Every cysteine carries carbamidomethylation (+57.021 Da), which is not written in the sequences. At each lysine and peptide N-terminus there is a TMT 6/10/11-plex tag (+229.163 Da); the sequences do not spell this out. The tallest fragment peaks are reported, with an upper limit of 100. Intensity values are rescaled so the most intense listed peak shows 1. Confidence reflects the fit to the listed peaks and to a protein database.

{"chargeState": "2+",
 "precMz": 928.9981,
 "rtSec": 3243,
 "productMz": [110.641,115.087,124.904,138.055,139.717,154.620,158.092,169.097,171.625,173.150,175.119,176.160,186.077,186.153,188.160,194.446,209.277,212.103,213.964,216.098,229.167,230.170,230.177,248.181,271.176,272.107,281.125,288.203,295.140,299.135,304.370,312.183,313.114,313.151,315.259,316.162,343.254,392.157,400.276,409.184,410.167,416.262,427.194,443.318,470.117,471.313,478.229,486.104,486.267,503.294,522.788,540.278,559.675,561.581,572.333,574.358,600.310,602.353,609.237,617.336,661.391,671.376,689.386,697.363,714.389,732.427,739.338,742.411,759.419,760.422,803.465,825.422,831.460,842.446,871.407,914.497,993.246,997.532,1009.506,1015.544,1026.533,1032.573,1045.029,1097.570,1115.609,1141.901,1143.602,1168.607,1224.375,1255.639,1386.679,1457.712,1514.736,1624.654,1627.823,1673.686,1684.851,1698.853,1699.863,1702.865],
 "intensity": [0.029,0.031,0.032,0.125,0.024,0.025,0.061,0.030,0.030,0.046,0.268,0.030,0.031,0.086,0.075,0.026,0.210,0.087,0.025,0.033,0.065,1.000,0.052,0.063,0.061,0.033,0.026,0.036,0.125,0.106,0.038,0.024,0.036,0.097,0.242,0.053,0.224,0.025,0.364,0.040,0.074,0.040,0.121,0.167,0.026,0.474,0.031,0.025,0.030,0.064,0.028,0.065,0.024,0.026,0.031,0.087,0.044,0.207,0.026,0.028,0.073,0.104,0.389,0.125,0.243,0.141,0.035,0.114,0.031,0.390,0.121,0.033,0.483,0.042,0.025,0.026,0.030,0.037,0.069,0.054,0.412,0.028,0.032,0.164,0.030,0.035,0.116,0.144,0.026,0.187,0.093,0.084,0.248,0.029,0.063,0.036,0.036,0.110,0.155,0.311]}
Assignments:
m/z 175.119: y1
m/z 288.203: y2
m/z 416.262: y3
m/z 503.294: y4
m/z 617.336: y5
m/z 714.389: y6
m/z 842.446: y7
m/z 1026.533: y9
m/z 1097.570: y10
m/z 1168.607: y11
m/z 1255.639: y12
m/z 1386.679: y13
m/z 1457.712: y14
m/z 1514.736: y15
m/z 343.254: b1
m/z 400.276: b2
m/z 471.313: b3
m/z 602.353: b4
m/z 689.386: b5
m/z 760.422: b6
m/z 831.460: b7
m/z 1015.544: b9
m/z 1143.602: b10
m/z 158.092: y1-NH3
m/z 271.176: y2-NH3
m/z 486.267: y4-NH3
m/z 600.310: y5-NH3
m/z 697.363: y6-NH3
m/z 825.422: y7-NH3
m/z 1009.506: y9-NH3
m/z 540.278: y10-H2O++
m/z 671.376: b5-H2O
m/z 742.411: b6-H2O
m/z 997.532: b9-H2O
m/z 315.259: a1
m/z 443.318: a3
m/z 574.358: a4
m/z 661.391: a5
m/z 732.427: a6
m/z 803.465: a7
m/z 1115.609: a10
m/z 169.097: int. AP
m/z 212.103: int. PN
m/z 216.098: int. SQ
m/z 281.125: int. PNS-H2O
m/z 295.140: int. PSQ-H2O
m/z 299.135: int. PNS
m/z 313.151: int. PSQ
m/z 427.194: int. SQPN
m/z 230.170: whole tag
Suggested sequence: LGAMSAAPSQPNSQIR
Reliability: 99%
Modified residues: only the fixed ones | Precursor mass error: +2.1 ppm | Bond coverage: 14 of 15 | Protein: Death-inducer obliterator 1 (DIDO1, Q9BTC0) | Order not fixed by the main ion series: P8-S9

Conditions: Origin (species): Homo sapiens. The proteins were cleaved with trypsin. The instrument in this experiment was Q Exactive HF; ions were fragmented by HCD.